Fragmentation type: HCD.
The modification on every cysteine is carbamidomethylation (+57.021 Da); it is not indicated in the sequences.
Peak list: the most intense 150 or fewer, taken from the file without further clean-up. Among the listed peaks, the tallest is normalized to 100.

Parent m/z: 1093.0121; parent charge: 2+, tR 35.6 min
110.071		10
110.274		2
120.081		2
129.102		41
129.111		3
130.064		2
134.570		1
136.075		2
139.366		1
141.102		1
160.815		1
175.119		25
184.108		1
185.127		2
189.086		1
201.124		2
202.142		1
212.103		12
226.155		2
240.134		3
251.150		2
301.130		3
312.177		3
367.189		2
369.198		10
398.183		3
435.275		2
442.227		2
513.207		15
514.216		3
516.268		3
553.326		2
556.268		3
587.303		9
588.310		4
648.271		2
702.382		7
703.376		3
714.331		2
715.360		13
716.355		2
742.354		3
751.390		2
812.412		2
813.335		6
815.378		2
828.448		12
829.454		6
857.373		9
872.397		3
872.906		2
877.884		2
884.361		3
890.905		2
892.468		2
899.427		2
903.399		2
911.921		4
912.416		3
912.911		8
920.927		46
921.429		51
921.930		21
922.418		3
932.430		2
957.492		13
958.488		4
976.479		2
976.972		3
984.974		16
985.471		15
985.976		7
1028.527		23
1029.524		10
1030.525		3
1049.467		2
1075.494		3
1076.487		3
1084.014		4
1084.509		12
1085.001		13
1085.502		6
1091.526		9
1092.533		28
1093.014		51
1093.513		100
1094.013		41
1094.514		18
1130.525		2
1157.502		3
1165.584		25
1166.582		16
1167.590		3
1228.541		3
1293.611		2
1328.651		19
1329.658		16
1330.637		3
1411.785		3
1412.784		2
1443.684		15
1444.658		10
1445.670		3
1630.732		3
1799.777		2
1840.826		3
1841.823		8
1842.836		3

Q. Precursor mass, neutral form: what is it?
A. 2184.010 Da, which is the difference m/z − 1.00728 multiplied by 2.

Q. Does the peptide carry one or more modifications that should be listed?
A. None.

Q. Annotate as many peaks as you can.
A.
1093.513,precursor(2+)+i
921.429,y15(2+)+i
1093.014,precursor(2+)
920.927,y15(2+)
1094.013,precursor(2+)+2i
175.119,y1
1165.584,y10
1028.527,y9
921.930,y15(2+)+2i
1328.651,y11
1094.514,precursor(2+)+3i
1329.658,y11+i
1166.582,y10+i
984.974,y16(2+)
1443.684,y12
985.471,y16(2+)+i
513.207,PNWD internal
715.360,y6
957.492,y8
1085.001,precursor-NH3(2+)+i
212.103,PN internal
828.448,y7
1084.509,precursor-NH3(2+)
110.071,imm(H)
1029.524,y9+i
369.198,y3
587.303,y5
857.373,b7
985.976,y16(2+)+2i
829.454,y7+i
813.335,PNWDYH internal
1085.502,precursor-NH3(2+)+2i
1084.014,precursor-H2O(2+)
588.310,y5+i
958.488,y8+i
911.921,y15-H2O(2+)
872.397,y14(2+)
742.354,b6
398.183,PNW internal
516.268,y4
1030.525,y9+2i
912.416,y15-H2O(2+)+i
1167.590,y10+2i
514.216,PNWD internal+i
976.972,y16-NH3(2+)+i
1157.502,b9
1840.826,y15
1228.541,b10
556.268,b5
312.177,y2
301.130,NW internal
976.479,y16-NH3(2+)
120.081,imm(F)
872.906,y14(2+)+i
136.075,imm(Y)
226.155,KP internal
1799.777,b15-NH3
442.227,b4
815.378,y13(2+)
189.086,a2
184.108,PN-CO internal

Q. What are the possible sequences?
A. SEKPNWDYHAEIQAFGHR - high, 99%

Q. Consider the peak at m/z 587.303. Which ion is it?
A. At m/z 587.303: y5, corresponding to the last 5 residues (AFGHR), charge 1+.

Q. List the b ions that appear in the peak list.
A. b4, b5, b6, b7, b9 and b10.

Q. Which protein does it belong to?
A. Large ribosomal subunit protein mL44 (MRPL44, Q9H9J2), residues 61 to 78.